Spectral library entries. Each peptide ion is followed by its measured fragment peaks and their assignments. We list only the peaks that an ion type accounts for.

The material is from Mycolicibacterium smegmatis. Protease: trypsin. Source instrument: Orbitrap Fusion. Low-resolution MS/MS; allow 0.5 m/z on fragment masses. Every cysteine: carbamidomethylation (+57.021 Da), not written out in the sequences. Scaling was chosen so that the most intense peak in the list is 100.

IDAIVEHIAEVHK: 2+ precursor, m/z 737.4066
(129.14, 43) y1-H2O
(147.10, 21) y1
(229.14, 51) b2
(266.12, 17) y2-H2O
(284.20, 42) y2
(300.21, 100) b3
(417.26, 37) y7^2+
(583.36, 27) y5
(623.47, 30) y11^2+ or b6-H2O
(679.38, 20) y6-NH3
(728.81, 37) precursor-H2O^2+
(778.44, 26) b7
(779.35, 16) b7 13C
(816.50, 20) y7-NH3
(833.47, 25) y7
(962.63, 36) y8
(1061.61, 27) y9
(1062.60, 18) y9 13C
(1091.69, 15) b10
Confidence in the match: near certain, 99%

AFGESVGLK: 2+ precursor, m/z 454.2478
(120.22, 48) imm F
(129.05, 33) y1-H2O
(147.12, 18) y1
(191.12, 100) a2
(219.14, 10) b2
(242.14, 5) y2-H2O
(252.31, 14) y5^2+
(260.19, 15) y2
(317.18, 32) y3
(416.33, 11) y4
(503.36, 21) y5
(574.27, 7) b6-NH3
(632.31, 7) y6
(671.42, 7) y7-H2O
(689.41, 70) y7
(690.38, 22) y7 13C
Confidence in the match: near certain, 99%

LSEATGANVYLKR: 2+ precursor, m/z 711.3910
(173.15, 57) a2
(175.12, 57) y1
(183.14, 43) b2-H2O
(201.10, 49) b2
(303.27, 22) y2
(312.16, 60) b3-H2O
(401.19, 20) b4
(416.33, 22) y3
(417.13, 9) y3 13C
(502.29, 9) b5
(546.86, 17) y10^2+
(579.36, 41) y4
(580.29, 18) y4 13C
(678.56, 15) y5
(702.57, 23) precursor-H2O^2+
(792.55, 47) y6
(793.56, 29) y6 13C
(863.56, 28) y7
(903.56, 8) y8-NH3
(920.58, 97) y8
(1021.66, 100) y9
(1022.66, 59) y9 13C
(1092.63, 61) y10
(1093.63, 28) y10 13C
(1221.81, 30) y11
(1291.69, 8) y12-NH3
(1308.76, 12) y12
(1309.78, 9) y12 13C
Confidence in the match: near certain, 99%

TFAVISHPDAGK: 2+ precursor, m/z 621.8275
(130.03, 27) y1-NH3
(147.21, 13) y1
(187.13, 15) y2-NH3
(221.13, 100) a2
(249.16, 47) b2
(257.14, 25) y3-H2O
(320.18, 44) b3
(373.19, 19) y4-NH3
(487.35, 94) y5
(606.23, 24) y6-H2O
(711.49, 23) y7
(824.37, 16) y8
(825.54, 29) a8
(994.63, 20) y10
Confidence in the match: near certain, 98%

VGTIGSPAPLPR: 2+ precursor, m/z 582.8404
(129.23, 25) a2
(157.14, 17) b2
(175.12, 38) y1
(230.22, 6) a3
(240.15, 24) b3-H2O
(254.18, 11) y2-H2O
(258.12, 28) b3
(272.18, 14) y2
(553.29, 12) y5
(650.40, 74) y6
(651.42, 29) y6 13C
(737.48, 24) y7
(738.40, 7) y7 13C
(794.46, 100) y8
(795.48, 42) y8 13C
(907.57, 12) y9
(1065.63, 10) y11
Confidence in the match: near certain, 99%